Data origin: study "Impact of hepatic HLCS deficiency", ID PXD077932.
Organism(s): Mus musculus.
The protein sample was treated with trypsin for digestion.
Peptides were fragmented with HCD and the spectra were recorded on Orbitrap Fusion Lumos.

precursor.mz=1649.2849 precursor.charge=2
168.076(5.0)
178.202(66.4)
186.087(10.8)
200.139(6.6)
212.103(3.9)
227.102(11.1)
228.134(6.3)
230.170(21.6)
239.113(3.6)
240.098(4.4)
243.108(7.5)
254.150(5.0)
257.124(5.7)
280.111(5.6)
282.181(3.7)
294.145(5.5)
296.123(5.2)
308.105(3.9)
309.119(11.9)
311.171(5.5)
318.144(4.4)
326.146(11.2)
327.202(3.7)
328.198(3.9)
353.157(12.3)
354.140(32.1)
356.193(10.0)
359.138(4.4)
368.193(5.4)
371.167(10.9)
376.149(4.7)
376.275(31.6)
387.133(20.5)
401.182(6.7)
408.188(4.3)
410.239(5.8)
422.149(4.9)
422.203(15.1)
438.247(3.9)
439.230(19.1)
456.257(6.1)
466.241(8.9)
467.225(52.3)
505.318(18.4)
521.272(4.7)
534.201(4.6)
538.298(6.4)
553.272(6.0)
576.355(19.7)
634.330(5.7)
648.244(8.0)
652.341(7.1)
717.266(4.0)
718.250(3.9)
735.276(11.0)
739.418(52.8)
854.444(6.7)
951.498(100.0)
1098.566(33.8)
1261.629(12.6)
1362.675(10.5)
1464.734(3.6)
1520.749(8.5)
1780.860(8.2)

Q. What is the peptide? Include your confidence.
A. QGANIVSLPEC(cam)FNSPYGTTYFPDYAEK(tmt), 98%

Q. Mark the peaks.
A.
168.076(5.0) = b2-H2O+
178.202(66.4) = ?
186.087(10.8) = b2+
200.139(6.6) = internal NI-CO
212.103(3.9) = ?
227.102(11.1) = internal PE
228.134(6.3) = internal NI
230.170(21.6) = cleaved tag
239.113(3.6) = b3-H2O+
240.098(4.4) = b3-NH3+
243.108(7.5) = internal GAN
254.150(5.0) = ?
257.124(5.7) = b3+
280.111(5.6) = internal C(cam)F-CO
282.181(3.7) = ?
294.145(5.5) = ?
296.123(5.2) = ?
308.105(3.9) = internal C(cam)F
309.119(11.9) = ?
311.171(5.5) = ?
318.144(4.4) = internal PYG
326.146(11.2) = ?
327.202(3.7) = internal NIV
328.198(3.9) = ?
353.157(12.3) = b4-H2O+
354.140(32.1) = b4-NH3+
356.193(10.0) = internal GANI
359.138(4.4) = ?
368.193(5.4) = ?
371.167(10.9) = b4+
376.149(4.7) = internal PDY
376.275(31.6) = y1+
387.133(20.5) = internal PEC(cam)
401.182(6.7) = ?
408.188(4.3) = ?
410.239(5.8) = ?
422.149(4.9) = internal C(cam)FN
422.203(15.1) = ?
438.247(3.9) = ?
439.230(19.1) = ?
456.257(6.1) = ?
466.241(8.9) = b5-H2O+
467.225(52.3) = b5-NH3+
505.318(18.4) = y2+
521.272(4.7) = ?
534.201(4.6) = internal PEC(cam)F
538.298(6.4) = ?
553.272(6.0) = ?
576.355(19.7) = y3+
634.330(5.7) = ?
648.244(8.0) = internal PEC(cam)FN
652.341(7.1) = b7-H2O+
717.266(4.0) = ?
718.250(3.9) = ?
735.276(11.0) = internal PEC(cam)FNS
739.418(52.8) = y4+
854.444(6.7) = y5+
951.498(100.0) = y6+
1098.566(33.8) = y7+
1261.629(12.6) = y8+
1362.675(10.5) = y9+
1464.734(3.6) = ?
1520.749(8.5) = y11+
1780.860(8.2) = y13+

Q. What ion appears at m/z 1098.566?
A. m/z 1098.566 is labelled y7+, which refers to the last 7 residues (FPDYAEK), charge 1+.

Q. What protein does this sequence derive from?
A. Omega-amidase NIT2 (Nit2, Q9JHW2), residues 34 to 60.